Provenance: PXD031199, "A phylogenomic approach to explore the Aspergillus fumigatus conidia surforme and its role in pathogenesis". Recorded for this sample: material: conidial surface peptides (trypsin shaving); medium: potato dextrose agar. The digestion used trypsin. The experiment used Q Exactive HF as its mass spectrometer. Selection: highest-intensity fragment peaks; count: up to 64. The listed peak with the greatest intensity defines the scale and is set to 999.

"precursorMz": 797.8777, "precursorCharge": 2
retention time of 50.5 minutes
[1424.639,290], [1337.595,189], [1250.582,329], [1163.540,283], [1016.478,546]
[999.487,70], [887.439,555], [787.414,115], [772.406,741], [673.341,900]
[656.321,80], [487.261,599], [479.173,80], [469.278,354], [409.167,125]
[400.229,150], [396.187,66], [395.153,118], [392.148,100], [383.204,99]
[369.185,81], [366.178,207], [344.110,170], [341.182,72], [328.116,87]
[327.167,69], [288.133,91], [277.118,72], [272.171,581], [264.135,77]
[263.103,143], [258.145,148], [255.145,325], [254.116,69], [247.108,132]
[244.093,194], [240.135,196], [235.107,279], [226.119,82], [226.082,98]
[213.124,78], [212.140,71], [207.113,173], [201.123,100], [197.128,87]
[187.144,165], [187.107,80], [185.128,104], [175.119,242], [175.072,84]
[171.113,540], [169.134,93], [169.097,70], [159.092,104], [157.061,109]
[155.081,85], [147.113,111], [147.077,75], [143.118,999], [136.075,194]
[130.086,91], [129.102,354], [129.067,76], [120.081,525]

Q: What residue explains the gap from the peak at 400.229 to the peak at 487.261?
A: Gap of 87.032 observed, consistent with residue mass 87.032 for serine (S).

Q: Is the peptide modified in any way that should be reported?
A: No modifications to list.

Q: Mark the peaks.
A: y1 +R at 175.119, y2 +P at 272.171, y3 +Q at 400.229, y4 +S at 487.261, y5 +W at 673.341, y6 +V at 772.406, y7 +D at 887.439, y8 +E at 1016.478, y9 +F at 1163.540, y10 +S at 1250.582, y11 +S at 1337.595, y12 +S at 1424.639, b2 +AV at 171.113, b3 +S at 258.145, y2-NH3 at 255.145, y3-NH3 at 383.204, y5-NH3 at 656.321, b3-H2O at 240.135, b4-H2O at 327.167, a2 at 143.118, internal SS-CO at 147.077, internal SS-H2O at 157.061, internal VS-H2O at 169.097, internal SS at 175.072, internal VS at 187.107, internal SF-CO at 207.113, internal QP at 226.119, internal SF at 235.107, internal FE at 277.118, internal FED at 392.148, internal SFED at 479.173, imm. F at 120.081, imm. W at 159.092

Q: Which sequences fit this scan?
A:
- AVSSSFEDVWSQPR (prob. 99%)

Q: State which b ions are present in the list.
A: b2 and b3.